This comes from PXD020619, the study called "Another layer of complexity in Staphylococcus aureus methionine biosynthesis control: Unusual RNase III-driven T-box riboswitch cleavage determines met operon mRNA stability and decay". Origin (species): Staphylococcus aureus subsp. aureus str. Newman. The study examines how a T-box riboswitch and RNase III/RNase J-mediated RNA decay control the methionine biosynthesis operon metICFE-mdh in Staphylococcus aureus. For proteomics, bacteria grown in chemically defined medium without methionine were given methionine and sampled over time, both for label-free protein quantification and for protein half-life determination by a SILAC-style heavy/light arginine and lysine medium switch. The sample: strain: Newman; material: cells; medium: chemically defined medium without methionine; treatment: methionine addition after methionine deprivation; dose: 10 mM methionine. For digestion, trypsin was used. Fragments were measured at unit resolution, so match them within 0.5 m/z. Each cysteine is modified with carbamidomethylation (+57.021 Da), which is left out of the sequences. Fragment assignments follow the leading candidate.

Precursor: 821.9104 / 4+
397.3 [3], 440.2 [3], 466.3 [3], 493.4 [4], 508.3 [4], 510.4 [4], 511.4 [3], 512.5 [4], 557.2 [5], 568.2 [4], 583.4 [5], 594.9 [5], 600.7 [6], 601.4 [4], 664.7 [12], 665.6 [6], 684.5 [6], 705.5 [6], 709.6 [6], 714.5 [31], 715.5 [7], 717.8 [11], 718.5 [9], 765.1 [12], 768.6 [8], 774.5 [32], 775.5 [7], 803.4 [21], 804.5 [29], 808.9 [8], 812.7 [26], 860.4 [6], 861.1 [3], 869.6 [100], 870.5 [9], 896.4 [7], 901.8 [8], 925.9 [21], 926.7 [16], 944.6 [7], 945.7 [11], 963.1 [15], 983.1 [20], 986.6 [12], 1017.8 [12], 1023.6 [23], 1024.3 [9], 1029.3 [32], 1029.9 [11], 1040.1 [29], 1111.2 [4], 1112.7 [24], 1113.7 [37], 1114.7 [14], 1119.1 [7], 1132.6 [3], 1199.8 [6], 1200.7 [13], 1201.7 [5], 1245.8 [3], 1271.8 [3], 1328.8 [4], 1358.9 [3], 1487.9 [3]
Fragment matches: 510.4 y8^2; 768.6 y13^2; 869.6 y15^2 +SD; 983.1 y17^2 +NL; 1040.1 y18^2 +N; 1119.1 y20^2 +SA; 901.8 y24^3; 963.1 y26^3 +AI; 986.6 y27^3 +A; 1029.3 y28^3 +Q; 583.4 b6; 774.5 b15^2; 808.9 b16-18^2; 925.9 y16^2 or b18^2
Hits:
1) AQQAAIK[+8.0142]EEASANNLSDTSQEAQEIQEAK[+8.0142]R[+10.0083] - good
Formula: C114[13C]18H220N34[15N]8O54; Mass error: -0.1 ppm; Intensity explained: 39%; Bond coverage: 10 of 29; Protein match: Uncharacterized protein (NWMN_1631, A0A0H3KH29); Protein positions: 102-131; Organism: Staphylococcus aureus; Neutral mass: 3283.612 Da; Order not shown by the fragments: A1-Q2, A5-I6, K7-A10, S11-A12, N14-L15, S16-D17, T18-A22, Q23-R30